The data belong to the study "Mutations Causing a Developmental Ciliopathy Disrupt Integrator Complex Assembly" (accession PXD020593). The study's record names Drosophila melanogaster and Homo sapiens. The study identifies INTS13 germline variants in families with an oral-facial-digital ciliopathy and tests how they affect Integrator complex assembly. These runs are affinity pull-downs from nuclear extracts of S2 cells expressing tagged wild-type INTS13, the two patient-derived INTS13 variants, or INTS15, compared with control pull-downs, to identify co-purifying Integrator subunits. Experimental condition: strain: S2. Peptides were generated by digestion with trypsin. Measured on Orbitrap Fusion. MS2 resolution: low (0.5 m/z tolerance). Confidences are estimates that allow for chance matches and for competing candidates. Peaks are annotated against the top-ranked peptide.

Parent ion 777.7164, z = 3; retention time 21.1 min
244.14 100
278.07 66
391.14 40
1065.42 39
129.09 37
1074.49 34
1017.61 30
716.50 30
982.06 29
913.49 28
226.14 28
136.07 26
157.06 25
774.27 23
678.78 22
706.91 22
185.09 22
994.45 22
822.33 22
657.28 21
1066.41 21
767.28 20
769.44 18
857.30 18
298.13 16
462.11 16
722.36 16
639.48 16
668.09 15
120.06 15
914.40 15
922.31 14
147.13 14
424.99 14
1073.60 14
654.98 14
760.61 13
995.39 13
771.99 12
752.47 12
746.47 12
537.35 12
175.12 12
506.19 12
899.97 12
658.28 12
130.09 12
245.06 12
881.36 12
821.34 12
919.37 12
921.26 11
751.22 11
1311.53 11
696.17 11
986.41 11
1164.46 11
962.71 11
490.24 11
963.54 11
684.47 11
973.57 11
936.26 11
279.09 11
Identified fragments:
ion	m/z
y_1 +R	175.12
y_6	821.34
y_7 +D	936.26
y_8 +H	1073.60
y_8++	537.35
y_11++ +HAM	706.91
y_13++ +YH	857.30
y_14++ +I	913.49
y_15++ +H	982.06
y_16++ +A	1017.61
y_16+++	678.78
y_17++ +L	1074.49
y_17+++	716.50
b_2 +AI	185.09
b_3 +L	298.13
b_5 +AH	506.19
b_17+++	696.17
a_2 or y_1-H2O	157.06
b_8 or y_7-NH3	919.37
y_17-H2O++ or y_17-NH3++	1065.42
precursor-H2O+++	771.99
imm F	120.06
imm Y	136.07
Top candidate: AILAHIYHHAMHDNWFQAR
Probability: 0.99
Chemical formula: C107H151N33O25S
Calculated monoisotopic mass: 2330.1280 Da
Precursor mass error: -0.3 ppm
Intensity explained: 37%
Cleavages seen: 11 of 18
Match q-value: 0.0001
Organism: Drosophila melanogaster
Precursor neutral mass: 2330.127 Da
Residues the ladder does not order: A1-I2, Y7-H8, H9-M11, N14-Q17